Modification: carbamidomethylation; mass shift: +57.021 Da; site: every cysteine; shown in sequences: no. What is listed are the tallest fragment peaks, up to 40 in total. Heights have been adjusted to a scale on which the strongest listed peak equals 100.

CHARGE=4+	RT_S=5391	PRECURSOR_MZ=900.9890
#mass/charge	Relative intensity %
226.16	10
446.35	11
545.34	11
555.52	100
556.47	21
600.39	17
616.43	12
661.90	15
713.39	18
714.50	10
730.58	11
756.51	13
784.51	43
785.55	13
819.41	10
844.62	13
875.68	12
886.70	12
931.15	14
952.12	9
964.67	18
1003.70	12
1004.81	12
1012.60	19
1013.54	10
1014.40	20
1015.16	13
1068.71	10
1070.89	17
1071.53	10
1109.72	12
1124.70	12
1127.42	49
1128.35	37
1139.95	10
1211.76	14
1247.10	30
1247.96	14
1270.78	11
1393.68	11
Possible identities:
#1 SSSAGELLYLPIKDTNTHVILPAAPPADLAVSPSR, probability 0.90
Modified residues: none; Error: +1.9 ppm; Backbone bonds with an ion: 11 of 34; Source protein: Tetratricopeptide repeat-containing protein (TGME49_255340, A0A125YQ18); Position in protein: 16-50
Fragment assignments: 555.52: y11++, 1127.42: b21++, 784.51: b22+++, 1247.10: b24++, 1012.60: y10+, 964.67: b18++, 1070.89: b20++, 844.62: y8+, 1109.72: y11+, 616.43: y6+, 1003.70: b10-H2O+, 446.35: y4+, 545.34: y5+, 1013.54: y10+ iso1, 1071.53: y30+++

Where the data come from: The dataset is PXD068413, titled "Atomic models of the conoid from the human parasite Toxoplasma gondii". This sample is of Toxoplasma gondii origin. For digestion, trypsin was used. Instrument for these spectra: Orbitrap Eclipse. Fragment tolerance: 0.5 m/z.